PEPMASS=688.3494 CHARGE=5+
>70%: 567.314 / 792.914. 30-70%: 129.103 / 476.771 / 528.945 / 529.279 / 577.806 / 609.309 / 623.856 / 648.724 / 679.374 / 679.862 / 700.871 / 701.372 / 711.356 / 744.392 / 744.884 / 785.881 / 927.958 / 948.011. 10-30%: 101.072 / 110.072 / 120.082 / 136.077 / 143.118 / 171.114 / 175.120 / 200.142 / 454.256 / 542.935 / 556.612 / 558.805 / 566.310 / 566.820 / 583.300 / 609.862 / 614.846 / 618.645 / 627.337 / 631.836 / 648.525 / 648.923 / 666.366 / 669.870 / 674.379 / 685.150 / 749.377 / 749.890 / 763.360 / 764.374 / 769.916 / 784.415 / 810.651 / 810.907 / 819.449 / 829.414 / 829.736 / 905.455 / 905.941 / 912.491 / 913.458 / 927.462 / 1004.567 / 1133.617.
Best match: AKHQTPLLDQLETGPWPSFVSDIKQEAAHR + a calcium ion in place of two protons (+37.947 Da) (site open)
Probability: 90%
From protein: Dissimilatory-type sulfite reductase subunit alpha (dsrA, A0A4P6I528); Precursor neutral mass: 3436.711 Da
Peak annotations: 175.120 [y1], 454.256 [y4], 583.300 [y5], 711.356 [y6], 476.771 [y8++], 577.806 [y10++], 627.337 [y11++], 700.871 [y12++], 744.392 [y13++], 792.914 [y14++], 528.945 [y14+++], 648.525 [y28^5], 200.142 [b2], 566.310 [b5], 1004.567 [b9], 566.820 [b10++], 785.881 [b14++], 556.612 [b15+++], 927.462 [b16++], 618.645 [b16+++], 829.414 [b22+++], 784.415 [y14-NH3++], 614.846 [b11-NH3++], 567.314 [internal-PLLDQ], 101.072 [imm(Q)], 110.072 [imm(H)], 120.082 [imm(F)], 529.279 [y14+++ 13C], 648.724 [y28^5 13C], 648.923 [y28^5 13C2], 701.372 [y12++ 13C], 927.958 [b16++ 13C]

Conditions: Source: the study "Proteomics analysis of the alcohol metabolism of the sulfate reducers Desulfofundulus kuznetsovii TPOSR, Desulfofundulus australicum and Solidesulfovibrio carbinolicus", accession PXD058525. Recorded for this sample: material: cells; genotype: wild type; treatment: electron donor: methanol; dose: 20 mM; medium: sulfate basal medium with cobalt and vitamin B12; time: mid-exponential phase. The digest was prepared with trypsin. These are HCD spectra acquired on Orbitrap Exploris 480.